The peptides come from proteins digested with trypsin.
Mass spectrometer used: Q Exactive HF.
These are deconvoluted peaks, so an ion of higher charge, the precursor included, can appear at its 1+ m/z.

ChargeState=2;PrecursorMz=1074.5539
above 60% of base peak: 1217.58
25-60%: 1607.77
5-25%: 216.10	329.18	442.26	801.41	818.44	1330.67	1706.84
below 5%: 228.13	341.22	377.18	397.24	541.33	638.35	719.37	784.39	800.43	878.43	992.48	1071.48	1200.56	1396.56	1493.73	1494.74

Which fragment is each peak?
ion	m/z
y7	878.43
y8 +N	992.48
y10 +PQ	1217.58
y11 +L	1330.67
y12 +Y	1493.73
y13 +N	1607.77
y14 +V	1706.84
b2 +TN	216.10
b3 +L	329.18
b4 +I	442.26
b5 +V	541.33
b7 +NY	818.44
y10-NH3	1200.56
b6-NH3	638.35
b7-H2O	800.43
b7-NH3	801.41
internal NL	228.13
internal NLI	341.22
internal VNY	377.18

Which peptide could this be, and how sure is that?
TNLIVNYLPQNMTQEELK (99%)

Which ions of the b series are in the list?
b2, b3, b4, b5 and b7.

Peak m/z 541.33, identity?
m/z 541.33 is assigned as b5, that is, the first 5 residues (TNLIV), charge 1+.

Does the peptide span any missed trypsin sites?
None present.

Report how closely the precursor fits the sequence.
Referenced to the computed m/z of 1074.5539, the error is 0.0 ppm.